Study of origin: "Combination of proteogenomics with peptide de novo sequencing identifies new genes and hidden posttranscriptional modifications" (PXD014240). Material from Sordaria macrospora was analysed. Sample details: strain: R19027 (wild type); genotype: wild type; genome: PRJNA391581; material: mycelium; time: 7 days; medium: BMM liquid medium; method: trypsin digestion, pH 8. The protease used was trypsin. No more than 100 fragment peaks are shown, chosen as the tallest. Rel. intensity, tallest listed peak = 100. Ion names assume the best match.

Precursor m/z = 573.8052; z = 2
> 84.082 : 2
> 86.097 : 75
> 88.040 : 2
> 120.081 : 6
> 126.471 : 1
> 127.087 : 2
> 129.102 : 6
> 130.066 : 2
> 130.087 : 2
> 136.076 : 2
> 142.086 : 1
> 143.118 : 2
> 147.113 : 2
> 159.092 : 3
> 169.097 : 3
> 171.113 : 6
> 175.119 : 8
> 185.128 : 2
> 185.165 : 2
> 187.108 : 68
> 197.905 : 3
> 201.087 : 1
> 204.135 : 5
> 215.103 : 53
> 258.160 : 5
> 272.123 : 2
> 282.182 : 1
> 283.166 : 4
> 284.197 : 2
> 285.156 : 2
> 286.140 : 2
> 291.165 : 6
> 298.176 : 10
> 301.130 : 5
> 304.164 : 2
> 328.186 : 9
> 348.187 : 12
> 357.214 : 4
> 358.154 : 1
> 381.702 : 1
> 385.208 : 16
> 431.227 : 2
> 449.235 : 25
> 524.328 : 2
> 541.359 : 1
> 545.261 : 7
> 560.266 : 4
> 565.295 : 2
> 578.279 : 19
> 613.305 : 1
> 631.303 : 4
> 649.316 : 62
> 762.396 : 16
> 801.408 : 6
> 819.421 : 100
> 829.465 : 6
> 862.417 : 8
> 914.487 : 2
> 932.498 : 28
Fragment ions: immonium K-NH3 (84.082) | immonium L/I (86.097) | a1 (88.040) | y1-H2O (129.102) | y1-NH3 (130.087) | IG-CO internal (143.118) | y1 (147.113) | IG internal (171.113) | IA internal (185.128) | a2 (187.108) | AE internal (201.087) | y2 (204.135) | b2 (215.103) | IGI internal (284.197) | y3 (291.165) | b3 (328.186) | y4 (348.187) | a4 (357.214) | y8^2 (381.702) | b4 (385.208) | y5-H2O (431.227) | y5 (449.235) | y6-H2O (560.266) | prec-NH3^2 (565.295) | y6 (578.279) | y7-H2O (631.303) | y7 (649.316) | y8 (762.396) | y9-H2O (801.408) | y9 (819.421) | y10-H2O (914.487) | y10 (932.498)
Possible identities:
1. DVIGIAETGSGK	confident, 99%
Mods: none
Chemical formula: C48H83N13O19
Calculated monoisotopic mass: 1145.5928 Da
Backbone bonds with an ion: 10 of 11
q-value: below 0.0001
Source protein: RNA helicase (SMACR_09016, A0A8S8ZXA3)
Location: 184-195
Organism: Sordaria macrospora
Observed mass: 1145.596 Da